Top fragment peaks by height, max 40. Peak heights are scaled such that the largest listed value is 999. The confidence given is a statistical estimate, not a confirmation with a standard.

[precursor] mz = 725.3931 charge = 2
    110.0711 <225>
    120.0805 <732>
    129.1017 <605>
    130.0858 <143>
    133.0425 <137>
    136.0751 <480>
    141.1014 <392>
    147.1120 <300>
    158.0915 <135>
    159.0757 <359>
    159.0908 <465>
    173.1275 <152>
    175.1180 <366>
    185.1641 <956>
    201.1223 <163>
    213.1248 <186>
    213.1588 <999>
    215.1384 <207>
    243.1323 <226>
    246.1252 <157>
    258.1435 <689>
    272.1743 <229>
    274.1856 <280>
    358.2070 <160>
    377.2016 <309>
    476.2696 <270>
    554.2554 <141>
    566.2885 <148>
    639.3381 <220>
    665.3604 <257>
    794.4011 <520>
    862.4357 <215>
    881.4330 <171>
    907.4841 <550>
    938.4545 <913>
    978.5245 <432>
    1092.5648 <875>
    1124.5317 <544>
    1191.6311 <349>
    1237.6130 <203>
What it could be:
- LVIWGGNAYVTEK | 99%
Elemental formula: C68H104N16O19; Monoisotopic mass: 1448.7664 Da; Precursor mass error: +3.6 ppm; Intensity explained: 52%; Bond coverage: 8 of 12; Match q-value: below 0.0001; Taxon: Mytilus edulis; Observed mass: 1448.772 Da; Residues the ladder does not order: L1-V2, G6-A8, T11-E12
Fragment annotation: 147.1120 y1 | 377.2016 y3 | 476.2696 y4 | 639.3381 y5 | 881.4330 y8 | 938.4545 y9 | 1124.5317 y10 | 1237.6130 y11 | 213.1588 b2 | 129.1017 y1-18 | 130.0858 y1-17 | 258.1435 y2-18 | 554.2554 y10-17^2 | 185.1641 a2 | 173.1275 VT-28 internal | 201.1223 VT internal | 136.0751 imm Y | 159.0908 imm W

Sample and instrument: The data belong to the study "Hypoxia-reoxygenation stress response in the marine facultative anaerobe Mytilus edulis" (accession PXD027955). Taxonomy: Mytilus edulis. Experimental condition: material: digestive gland mitochondria; extract: phosphoprotein enrichment; treatment: hypoxia-reoxygenation (10 min anoxia, 15 min reoxygenation). The peptides result from digestion with trypsin. Instrument = Q Exactive.